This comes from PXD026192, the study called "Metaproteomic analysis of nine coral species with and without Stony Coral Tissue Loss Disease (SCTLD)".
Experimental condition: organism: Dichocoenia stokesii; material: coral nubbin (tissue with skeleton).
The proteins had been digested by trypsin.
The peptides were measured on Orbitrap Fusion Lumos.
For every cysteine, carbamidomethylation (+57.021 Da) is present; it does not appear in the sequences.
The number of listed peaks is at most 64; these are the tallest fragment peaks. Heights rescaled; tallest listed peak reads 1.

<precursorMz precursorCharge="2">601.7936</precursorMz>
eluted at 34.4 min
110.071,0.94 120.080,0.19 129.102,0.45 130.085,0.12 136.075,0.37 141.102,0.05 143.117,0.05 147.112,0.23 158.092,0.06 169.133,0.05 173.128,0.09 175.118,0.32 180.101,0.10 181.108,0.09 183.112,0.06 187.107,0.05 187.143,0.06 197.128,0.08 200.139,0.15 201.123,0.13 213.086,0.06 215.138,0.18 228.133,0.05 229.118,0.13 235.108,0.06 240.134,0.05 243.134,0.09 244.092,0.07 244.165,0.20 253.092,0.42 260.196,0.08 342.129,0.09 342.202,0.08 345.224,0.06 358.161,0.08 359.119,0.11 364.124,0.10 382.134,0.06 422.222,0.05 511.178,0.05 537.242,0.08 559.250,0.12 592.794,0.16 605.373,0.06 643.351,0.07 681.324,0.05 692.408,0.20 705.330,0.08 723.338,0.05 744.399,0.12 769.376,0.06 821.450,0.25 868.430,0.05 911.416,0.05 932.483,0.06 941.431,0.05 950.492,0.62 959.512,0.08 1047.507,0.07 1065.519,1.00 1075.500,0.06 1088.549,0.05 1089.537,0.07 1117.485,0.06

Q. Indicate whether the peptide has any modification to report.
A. No, nothing to report.

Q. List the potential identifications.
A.
#1 HDEESFIGIR 99%

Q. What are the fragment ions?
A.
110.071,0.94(Imm-H) 120.080,0.19(Imm-F) 129.102,0.45(?) 130.085,0.12(?) 136.075,0.37(?) 141.102,0.05(?) 143.117,0.05(?) 147.112,0.23(?) 158.092,0.06(y1-NH3) 169.133,0.05(?) 173.128,0.09(?) 175.118,0.32(y1) 180.101,0.10(?) 181.108,0.09(?) 183.112,0.06(?) 187.107,0.05(?) 187.143,0.06(?) 197.128,0.08(?) 200.139,0.15(?) 201.123,0.13(?) 213.086,0.06(?) 215.138,0.18(?) 228.133,0.05(?) 229.118,0.13(?) 235.108,0.06(internal-SF) 240.134,0.05(?) 243.134,0.09(?) 244.092,0.07(?) 244.165,0.20(?) 253.092,0.42(b2) 260.196,0.08(?) 342.129,0.09(?) 342.202,0.08(?) 345.224,0.06(y3) 358.161,0.08(?) 359.119,0.11(?) 364.124,0.10(b3-H2O) 382.134,0.06(b3) 422.222,0.05(?) 511.178,0.05(b4) 537.242,0.08(?) 559.250,0.12(?) 592.794,0.16(?) 605.373,0.06(y5) 643.351,0.07(?) 681.324,0.05(?) 692.408,0.20(y6) 705.330,0.08(?) 723.338,0.05(?) 744.399,0.12(?) 769.376,0.06(?) 821.450,0.25(y7) 868.430,0.05(?) 911.416,0.05(?) 932.483,0.06(y8-H2O) 941.431,0.05(?) 950.492,0.62(y8) 959.512,0.08(?) 1047.507,0.07(y9-H2O) 1065.519,1.00(y9) 1075.500,0.06(?) 1088.549,0.05(?) 1089.537,0.07(?) 1117.485,0.06(?)

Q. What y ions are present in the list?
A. y1, y3, y5, y6, y7, y8 and y9.

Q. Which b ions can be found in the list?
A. b2, b3 and b4.

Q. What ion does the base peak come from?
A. The annotation at m/z 1065.519 is y9, which stands for the last 9 residues (DEESFIGIR), charge 1+.

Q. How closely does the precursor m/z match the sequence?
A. Expected m/z 601.7937; deviation -0.1 ppm.